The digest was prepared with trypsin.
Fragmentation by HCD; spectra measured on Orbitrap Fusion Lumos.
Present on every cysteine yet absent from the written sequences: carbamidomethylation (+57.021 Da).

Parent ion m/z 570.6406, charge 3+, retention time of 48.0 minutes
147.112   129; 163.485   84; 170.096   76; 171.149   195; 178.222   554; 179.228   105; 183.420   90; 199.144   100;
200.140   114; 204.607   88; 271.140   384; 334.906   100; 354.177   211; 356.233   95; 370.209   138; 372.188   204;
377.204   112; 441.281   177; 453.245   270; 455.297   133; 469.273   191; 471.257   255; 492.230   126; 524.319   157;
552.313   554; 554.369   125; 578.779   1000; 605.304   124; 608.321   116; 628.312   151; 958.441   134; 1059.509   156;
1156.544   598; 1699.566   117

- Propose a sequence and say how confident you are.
  LK(+114.04)VVPTTDHIDTEK
Reliability: very strong, 99%
Not ruled out: none close

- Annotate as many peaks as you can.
  147.112 -> y1, 377.204 -> y3, 492.230 -> y4, 605.304 -> y5, 958.441 -> y8, 1059.509 -> y9, 1156.544 -> y10, 578.779 -> y10^2+, 628.312 -> y11^2+, 356.233 -> b2, 455.297 -> b3, 554.369 -> b4, 171.149 -> VV-CO internal, 199.144 -> VV internal, 441.281 -> K(+114.04)VV internal

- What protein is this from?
  TIP41-like protein (TIPRL, O75663), residues 127 to 140.